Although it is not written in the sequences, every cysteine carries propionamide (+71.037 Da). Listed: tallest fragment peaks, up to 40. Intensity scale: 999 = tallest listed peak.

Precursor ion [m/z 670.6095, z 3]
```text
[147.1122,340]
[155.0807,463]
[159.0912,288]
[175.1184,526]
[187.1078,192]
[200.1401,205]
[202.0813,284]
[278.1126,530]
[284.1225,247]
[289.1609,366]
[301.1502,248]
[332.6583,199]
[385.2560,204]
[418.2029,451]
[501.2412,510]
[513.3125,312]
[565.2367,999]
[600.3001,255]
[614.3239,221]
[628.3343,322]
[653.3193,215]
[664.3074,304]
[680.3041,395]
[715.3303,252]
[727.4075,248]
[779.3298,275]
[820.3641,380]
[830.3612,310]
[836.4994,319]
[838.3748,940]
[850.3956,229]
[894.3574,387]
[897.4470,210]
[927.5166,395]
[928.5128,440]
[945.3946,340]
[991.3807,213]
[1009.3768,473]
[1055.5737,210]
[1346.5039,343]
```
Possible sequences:
  KSYWDSAYDDDVM(ox)ENR: firm
Modified residues: oxidation on M13
Calculated mass: 2008.8109 Da
Precursor mass error: -2.1 ppm
Explained intensity: 54%
Precursor neutral mass: 2008.807 Da
Order not fixed by the main ion series: K1-D5, S6-A7
Annotated peaks: {"159.09": "W immonium", "175.12": "y1", "289.16": "y2", "332.66": "y5²⁺", "418.20": "y3", "501.24": "y4-CH4SO", "565.24": "y4", "664.31": "y5", "680.30": "b5", "715.33": "y6-CH4SO", "779.33": "y6", "820.36": "b7-H2O", "830.36": "y7-CH4SO", "838.37": "b7", "894.36": "y7", "991.38": "y8-H2O", "1009.38": "y8", "1346.50": "b11"}

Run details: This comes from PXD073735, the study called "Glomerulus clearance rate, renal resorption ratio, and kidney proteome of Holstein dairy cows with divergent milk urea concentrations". The specimen is from Bos taurus. Sample conditions: strain: German Holstein; material: kidney cortex and medulla; medium: total mixed ration, 15% crude protein. Digest: trypsin. These spectra were measured on Q Exactive HF.